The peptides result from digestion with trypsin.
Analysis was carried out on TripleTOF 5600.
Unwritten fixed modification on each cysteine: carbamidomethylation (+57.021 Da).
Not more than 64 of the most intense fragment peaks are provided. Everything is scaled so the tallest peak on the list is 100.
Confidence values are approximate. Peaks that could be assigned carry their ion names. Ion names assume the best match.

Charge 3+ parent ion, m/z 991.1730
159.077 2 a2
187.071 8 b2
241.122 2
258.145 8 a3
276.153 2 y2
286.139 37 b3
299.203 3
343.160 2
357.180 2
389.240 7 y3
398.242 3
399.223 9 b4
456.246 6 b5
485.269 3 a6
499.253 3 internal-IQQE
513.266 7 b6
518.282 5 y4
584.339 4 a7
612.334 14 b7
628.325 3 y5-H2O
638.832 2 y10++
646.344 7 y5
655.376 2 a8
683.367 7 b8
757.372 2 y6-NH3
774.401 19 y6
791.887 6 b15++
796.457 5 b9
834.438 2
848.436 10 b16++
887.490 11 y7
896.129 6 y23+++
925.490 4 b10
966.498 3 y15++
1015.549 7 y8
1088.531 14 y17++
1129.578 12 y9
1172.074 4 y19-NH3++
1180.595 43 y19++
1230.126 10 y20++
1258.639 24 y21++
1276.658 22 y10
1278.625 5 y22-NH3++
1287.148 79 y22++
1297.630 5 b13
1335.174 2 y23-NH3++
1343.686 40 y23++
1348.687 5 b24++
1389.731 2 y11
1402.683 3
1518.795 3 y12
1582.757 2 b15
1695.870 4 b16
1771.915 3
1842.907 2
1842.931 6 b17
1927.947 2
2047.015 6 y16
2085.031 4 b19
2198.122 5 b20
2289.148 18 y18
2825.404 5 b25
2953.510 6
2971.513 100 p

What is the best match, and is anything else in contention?
DAVLGGVALEDEQREIFNQIQQELEK
Confidence: 0.99